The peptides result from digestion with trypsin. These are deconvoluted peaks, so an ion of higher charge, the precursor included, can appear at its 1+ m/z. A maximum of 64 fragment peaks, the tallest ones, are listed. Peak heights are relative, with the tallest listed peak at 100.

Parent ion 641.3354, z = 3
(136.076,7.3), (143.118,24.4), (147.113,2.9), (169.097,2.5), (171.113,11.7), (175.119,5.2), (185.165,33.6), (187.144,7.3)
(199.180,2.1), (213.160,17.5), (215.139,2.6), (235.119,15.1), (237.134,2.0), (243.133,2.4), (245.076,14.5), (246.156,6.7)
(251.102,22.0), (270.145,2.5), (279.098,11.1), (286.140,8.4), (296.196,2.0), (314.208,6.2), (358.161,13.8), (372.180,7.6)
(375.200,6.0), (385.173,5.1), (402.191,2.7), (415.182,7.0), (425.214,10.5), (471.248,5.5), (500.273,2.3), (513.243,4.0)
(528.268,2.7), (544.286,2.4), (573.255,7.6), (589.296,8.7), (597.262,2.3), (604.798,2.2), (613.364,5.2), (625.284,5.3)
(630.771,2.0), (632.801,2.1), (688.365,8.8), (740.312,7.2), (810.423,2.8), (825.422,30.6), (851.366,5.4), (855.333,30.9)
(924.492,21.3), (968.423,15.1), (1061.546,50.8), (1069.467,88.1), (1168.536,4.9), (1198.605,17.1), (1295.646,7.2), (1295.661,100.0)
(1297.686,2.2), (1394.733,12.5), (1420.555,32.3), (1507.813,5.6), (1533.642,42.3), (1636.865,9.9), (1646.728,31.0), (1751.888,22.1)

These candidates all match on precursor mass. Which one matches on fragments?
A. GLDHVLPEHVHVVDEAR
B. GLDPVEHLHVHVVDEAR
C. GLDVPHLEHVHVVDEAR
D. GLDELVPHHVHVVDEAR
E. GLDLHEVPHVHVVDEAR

Answer: D
Counting the matched b and y ions gives 12 for A, 12 for B, 12 for C, 18 for D and 12 for E.

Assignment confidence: 0.99
Fragment ions:
175.119	y1 +R
246.156	y2 +A
375.200	y3 +E
589.296	y5 +VD
688.365	y6 +V
825.422	y7 +H
924.492	y8 +V
1061.546	y9 +H
1198.605	y10 +H
1295.661	y11 +P
1394.733	y12 +V
1507.813	y13 +L
1636.865	y14 +E
1751.888	y15 +D
171.113	b2 +GL
286.140	b3 +D
415.182	b4 +E
528.268	b5 +L
810.423	y14-NH3^2
143.118	a2
500.273	a5
185.165	int LV-CO
213.160	int LV
215.139	int EL-CO
235.119	int PH
237.134	int HV
243.133	int EL
245.076	int DE
358.161	int LDE
372.180	int PHH
471.248	int LDEL